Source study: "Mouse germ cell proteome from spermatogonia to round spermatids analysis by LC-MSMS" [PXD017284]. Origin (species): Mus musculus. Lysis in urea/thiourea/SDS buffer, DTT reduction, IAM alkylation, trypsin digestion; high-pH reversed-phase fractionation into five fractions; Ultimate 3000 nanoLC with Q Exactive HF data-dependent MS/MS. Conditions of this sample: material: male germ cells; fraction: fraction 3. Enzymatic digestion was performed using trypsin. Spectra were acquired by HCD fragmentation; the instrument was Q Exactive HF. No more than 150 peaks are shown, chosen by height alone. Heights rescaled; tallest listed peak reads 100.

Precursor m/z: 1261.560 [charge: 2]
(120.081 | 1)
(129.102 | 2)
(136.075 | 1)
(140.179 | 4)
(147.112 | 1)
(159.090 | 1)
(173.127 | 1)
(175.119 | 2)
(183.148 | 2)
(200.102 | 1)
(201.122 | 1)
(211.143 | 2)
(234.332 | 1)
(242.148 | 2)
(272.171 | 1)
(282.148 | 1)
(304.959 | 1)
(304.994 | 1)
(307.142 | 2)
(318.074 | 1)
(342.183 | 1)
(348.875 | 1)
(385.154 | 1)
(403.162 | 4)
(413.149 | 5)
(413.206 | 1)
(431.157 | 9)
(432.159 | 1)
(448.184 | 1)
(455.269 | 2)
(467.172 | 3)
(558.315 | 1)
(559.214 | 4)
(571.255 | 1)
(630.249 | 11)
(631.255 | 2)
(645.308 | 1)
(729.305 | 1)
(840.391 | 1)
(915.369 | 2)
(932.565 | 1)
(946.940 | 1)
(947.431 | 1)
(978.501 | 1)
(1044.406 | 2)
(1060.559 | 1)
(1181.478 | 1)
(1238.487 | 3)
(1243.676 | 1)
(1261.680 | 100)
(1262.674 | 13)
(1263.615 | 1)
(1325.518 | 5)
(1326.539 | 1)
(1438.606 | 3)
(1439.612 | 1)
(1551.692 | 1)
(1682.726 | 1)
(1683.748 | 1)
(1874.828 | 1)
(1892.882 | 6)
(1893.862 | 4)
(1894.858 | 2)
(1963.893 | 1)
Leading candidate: C(pyrocam)SSLQAPIMLLSGHEGEVYC(cam)C(cam)K (prob. 0.70)
Peaks accounted for:
b6: 630.249
b4: 431.157
b18: 1892.882
b4-H2O: 413.149
y11: 1325.518
b5: 559.214
a4: 403.162
y12: 1438.606
y10: 1238.487
y3: 467.172
int(PI): 211.143
y8: 1044.406
y2: 307.142
int(PI-CO): 183.148
y7: 915.369
b6 isotope: 631.255
int(PIML): 455.269
y1-H2O: 129.102
int(LQ): 242.148
y17: 1963.893
y13: 1551.692
y1: 147.112
y14: 1682.726
Imm-Y: 136.075
y12 isotope: 1439.612
int(PIM): 342.183
y9: 1181.478
b18^2: 946.940
int(SL-CO): 173.127
y5: 729.305
int(QA): 200.102
b3: 318.074
b8: 840.391
int(SL): 201.122
b4 isotope: 432.159